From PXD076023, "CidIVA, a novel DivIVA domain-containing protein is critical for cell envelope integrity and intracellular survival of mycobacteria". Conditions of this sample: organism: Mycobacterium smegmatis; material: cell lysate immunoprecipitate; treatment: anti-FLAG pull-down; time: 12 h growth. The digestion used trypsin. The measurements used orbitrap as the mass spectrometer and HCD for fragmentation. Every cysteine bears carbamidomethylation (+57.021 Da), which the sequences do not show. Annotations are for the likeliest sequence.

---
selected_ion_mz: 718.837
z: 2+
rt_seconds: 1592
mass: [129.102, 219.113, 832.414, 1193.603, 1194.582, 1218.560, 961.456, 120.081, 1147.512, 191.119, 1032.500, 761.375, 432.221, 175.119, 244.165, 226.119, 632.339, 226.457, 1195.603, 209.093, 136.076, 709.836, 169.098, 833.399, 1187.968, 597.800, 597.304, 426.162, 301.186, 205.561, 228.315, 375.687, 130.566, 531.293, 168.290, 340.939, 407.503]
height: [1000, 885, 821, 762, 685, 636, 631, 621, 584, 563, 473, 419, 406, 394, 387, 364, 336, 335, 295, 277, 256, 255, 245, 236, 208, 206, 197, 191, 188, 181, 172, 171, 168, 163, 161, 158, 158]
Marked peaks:
b2 219.113
y8 832.414
y12 1218.560
y9 961.456
immonium F 120.081
b12 1147.512
a2 191.119
y10 1032.500
y7 761.375
y4 432.221
y1 175.119
y6 632.339
parent-H2O++ 709.836
y5 531.293
Hits:
1) FAADAEAETVAADR [99%]
Calculated monoisotopic mass: 1435.6579 Da